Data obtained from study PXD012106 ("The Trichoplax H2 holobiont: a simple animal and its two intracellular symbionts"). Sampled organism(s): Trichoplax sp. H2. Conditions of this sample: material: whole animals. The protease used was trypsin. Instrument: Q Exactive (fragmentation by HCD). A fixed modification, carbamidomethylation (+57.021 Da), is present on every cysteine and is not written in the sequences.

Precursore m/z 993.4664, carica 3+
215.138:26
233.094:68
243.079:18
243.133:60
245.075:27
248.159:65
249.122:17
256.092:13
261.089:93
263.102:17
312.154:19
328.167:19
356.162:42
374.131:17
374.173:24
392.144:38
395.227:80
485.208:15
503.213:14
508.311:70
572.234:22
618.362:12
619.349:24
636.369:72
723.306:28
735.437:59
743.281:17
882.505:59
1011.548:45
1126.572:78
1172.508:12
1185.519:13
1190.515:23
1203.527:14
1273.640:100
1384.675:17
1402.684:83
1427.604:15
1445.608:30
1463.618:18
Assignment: EMIESIDKDEN[+0.9840]GTIEFDEFVQLFTK
Estimated confidence: fairly confident
Modifications: deamidation on N11
Error: -0.6 ppm
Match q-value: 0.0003
Source protein: Fimbrin (TRIADDRAFT_59479, B3S5U5)
Residues: 53-77
Interpreted peaks: {"215.14": "internal TI", "233.09": "a2", "243.08": "b2-H2O", "243.13": "internal IE", "245.08": "internal DE", "248.16": "y2", "249.12": "internal FT", "261.09": "b2", "263.10": "internal FD", "356.16": "b3-H2O", "374.13": "internal EFD-H2O", "374.17": "b3", "392.14": "internal EFD", "395.23": "y3", "485.21": "b4-H2O", "503.21": "b4", "508.31": "y4", "572.23": "b5-H2O", "618.36": "y5-H2O", "636.37": "y5", "723.31": "b13-H2O++", "735.44": "y6", "882.51": "y7", "1011.55": "y8", "1126.57": "y9", "1172.51": "b10-H2O", "1190.52": "b10", "1273.64": "y10", "1384.68": "y11-H2O", "1402.68": "y11", "1445.61": "b13-H2O", "1463.62": "b13"}